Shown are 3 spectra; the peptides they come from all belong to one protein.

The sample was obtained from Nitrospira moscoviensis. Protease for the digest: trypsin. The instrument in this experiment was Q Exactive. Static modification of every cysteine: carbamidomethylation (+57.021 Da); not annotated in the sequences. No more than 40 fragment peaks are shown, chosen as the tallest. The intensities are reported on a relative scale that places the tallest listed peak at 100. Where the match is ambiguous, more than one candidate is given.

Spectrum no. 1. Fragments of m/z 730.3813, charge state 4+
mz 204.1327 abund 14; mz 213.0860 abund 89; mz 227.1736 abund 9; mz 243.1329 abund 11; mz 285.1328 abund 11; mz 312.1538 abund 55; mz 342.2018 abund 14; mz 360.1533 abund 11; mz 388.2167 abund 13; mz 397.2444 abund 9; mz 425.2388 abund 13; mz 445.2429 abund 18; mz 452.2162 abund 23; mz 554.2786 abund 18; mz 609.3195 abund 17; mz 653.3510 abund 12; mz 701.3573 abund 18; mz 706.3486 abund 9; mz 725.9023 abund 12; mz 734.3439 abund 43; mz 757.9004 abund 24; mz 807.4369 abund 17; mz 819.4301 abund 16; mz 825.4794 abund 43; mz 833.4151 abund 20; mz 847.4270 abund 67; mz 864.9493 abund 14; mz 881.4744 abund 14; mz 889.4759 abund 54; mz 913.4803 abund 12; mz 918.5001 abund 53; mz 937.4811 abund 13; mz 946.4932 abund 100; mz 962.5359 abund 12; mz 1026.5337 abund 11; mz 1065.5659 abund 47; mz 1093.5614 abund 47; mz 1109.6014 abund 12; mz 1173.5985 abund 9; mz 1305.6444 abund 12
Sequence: IYDRGELVFPDVIEVFHPQVITM(ox)GK (0.99)
Fragment ions:
204.1327 → y2+
213.0860 → int. PD
243.1329 → int. EL
285.1328 → int. FH
312.1538 → int. PDV
342.2018 → int. ELV
360.1533 → int. FPD
388.2167 → y4-CH4SO+
425.2388 → int. PDVI
445.2429 → y8++
452.2162 → y4+
554.2786 → int. PDVIE
609.3195 → y16+++
653.3510 → int. PDVIEV
701.3573 → y12++
706.3486 → a6+
725.9023 → y13-CH4SO++
734.3439 → b6+
757.9004 → y13++
807.4369 → y14++
819.4301 → a7+
825.4794 → y8-CH4SO+
847.4270 → b7+
864.9493 → y15++
881.4744 → y16-CH4SO++
889.4759 → y8+
913.4803 → y16++
918.5001 → a8+
946.4932 → b8+
962.5359 → y9-CH4SO+
1026.5337 → y9+
1065.5659 → a9+
1093.5614 → b9+
1109.6014 → y10-CH4SO+
1173.5985 → y10+
1305.6444 → b11+

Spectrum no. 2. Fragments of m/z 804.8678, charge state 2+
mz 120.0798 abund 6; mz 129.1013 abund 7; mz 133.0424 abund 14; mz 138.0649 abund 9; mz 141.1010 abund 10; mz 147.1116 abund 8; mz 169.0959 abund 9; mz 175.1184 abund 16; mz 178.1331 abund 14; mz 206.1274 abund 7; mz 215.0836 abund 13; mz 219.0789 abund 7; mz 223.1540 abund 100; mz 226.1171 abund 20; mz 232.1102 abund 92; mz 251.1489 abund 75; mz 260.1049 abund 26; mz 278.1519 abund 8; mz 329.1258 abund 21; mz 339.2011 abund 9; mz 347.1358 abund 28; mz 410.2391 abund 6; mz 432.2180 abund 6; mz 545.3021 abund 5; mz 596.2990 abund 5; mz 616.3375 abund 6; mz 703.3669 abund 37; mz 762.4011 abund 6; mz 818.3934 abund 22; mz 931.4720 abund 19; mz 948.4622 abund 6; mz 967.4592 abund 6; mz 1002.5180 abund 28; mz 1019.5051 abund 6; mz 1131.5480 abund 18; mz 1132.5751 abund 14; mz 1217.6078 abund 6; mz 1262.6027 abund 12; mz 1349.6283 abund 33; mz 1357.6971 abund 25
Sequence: CVSMEALDSALQER (0.99)
Fragment ions:
133.0424 → a1+
175.1184 → y1+
219.0789 → int. SM
232.1102 → a2+
260.1049 → b2+
329.1258 → b3-H2O+
347.1358 → b3+
432.2180 → y3+
545.3021 → y4+
616.3375 → y5+
703.3669 → y6+
818.3934 → y7+
931.4720 → y8+
1002.5180 → y9+
1131.5480 → y10+
1262.6027 → y11+
1349.6283 → y12+
Probably co-isolated: HLPQLAADELELMK, charge 2, m/z 804.42; its peaks: y1+ 147.1116, b2+ 251.1489, y2+ 278.1519, y6+ 762.4011, y8+ 948.4622, y9+ 1019.5051, b11+ 1217.6078, y12+ 1357.6971

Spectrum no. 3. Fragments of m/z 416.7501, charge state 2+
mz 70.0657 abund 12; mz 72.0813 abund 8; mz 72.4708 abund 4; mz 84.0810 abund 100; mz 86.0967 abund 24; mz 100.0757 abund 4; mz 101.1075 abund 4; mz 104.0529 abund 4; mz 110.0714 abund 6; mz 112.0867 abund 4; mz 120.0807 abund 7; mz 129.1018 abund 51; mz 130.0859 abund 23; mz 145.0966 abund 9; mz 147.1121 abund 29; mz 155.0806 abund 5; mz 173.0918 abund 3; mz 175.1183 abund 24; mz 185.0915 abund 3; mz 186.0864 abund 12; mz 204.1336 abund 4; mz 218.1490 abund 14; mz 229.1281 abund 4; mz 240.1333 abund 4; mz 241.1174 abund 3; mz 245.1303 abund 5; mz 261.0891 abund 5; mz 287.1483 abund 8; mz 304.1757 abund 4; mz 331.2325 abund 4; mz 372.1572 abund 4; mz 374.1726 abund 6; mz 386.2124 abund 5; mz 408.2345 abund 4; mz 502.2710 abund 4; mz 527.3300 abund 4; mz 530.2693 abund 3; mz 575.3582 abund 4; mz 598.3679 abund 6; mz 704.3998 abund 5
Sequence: KEMLLAK (0.99)
Fragment ions:
84.0810 → imm(K-NH3)
86.0967 → imm(L/I)
101.1075 → a1+
104.0529 → imm(M)
129.1018 → y1-H2O+
130.0859 → y1-NH3+
147.1121 → y1+
218.1490 → y2+
240.1333 → b2-H2O+
241.1174 → b2-NH3+
331.2325 → y3+
372.1572 → b3-NH3+
374.1726 → int. EML
408.2345 → precursor-NH3++
502.2710 → b4+
575.3582 → y5+
704.3998 → y6+

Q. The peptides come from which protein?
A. Pyruvate:ferredoxin oxidoreductase gamma subunit (porC, A0A0K2G9G6).

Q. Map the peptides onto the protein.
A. IYDRGELVFPDVIEVFHPQVITMGK (62-86), CVSMEALDSALQER (159-172), KEMLLAK (197-203).

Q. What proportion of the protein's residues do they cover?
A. 46 of 235 residues, which is 20%.